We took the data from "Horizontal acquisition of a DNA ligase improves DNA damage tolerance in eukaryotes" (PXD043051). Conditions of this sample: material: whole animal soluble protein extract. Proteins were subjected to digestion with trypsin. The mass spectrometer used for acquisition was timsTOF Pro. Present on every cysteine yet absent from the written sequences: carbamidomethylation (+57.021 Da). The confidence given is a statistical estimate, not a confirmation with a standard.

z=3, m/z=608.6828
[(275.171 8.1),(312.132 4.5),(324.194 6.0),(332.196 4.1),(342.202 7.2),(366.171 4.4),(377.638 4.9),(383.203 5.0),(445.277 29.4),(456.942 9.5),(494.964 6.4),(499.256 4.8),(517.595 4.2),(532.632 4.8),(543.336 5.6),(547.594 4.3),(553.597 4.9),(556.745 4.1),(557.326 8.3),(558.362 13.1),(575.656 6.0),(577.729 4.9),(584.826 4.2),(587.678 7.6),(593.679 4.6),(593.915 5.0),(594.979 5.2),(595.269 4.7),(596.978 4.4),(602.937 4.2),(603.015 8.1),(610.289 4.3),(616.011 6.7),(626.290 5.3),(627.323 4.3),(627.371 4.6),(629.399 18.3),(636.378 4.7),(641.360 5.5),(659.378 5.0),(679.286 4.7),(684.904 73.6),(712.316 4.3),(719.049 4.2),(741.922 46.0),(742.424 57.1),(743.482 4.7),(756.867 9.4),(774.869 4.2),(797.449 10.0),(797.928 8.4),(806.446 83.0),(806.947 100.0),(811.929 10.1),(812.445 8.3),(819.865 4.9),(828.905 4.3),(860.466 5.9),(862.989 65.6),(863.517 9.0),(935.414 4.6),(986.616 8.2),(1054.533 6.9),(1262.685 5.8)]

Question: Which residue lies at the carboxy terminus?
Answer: That is lysine (K).

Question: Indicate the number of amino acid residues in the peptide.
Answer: Its length is 17 residues.

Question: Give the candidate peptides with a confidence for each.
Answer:
1. VLENPERPFLAILGGAK (almost certain, 99%)

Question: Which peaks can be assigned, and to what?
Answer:
275.171 y3
332.196 y4
445.277 y5
558.362 y6
629.399 y7
636.378 y12^2+
684.904 y13^2+
741.922 y14^2+
806.446 y15^2+
862.989 y16^2+
342.202 b3
627.371 y12-H2O^2+
797.449 y15-H2O^2+
797.928 y15-NH3^2+
324.194 b3-H2O
603.015 prec-NH3^3+
383.203 int PER
627.323 int PERPF
742.424 y14^2+ isotope
806.947 y15^2+ isotope

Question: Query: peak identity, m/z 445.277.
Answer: m/z 445.277, ion y5, the last 5 residues (LGGAK), charge 1+.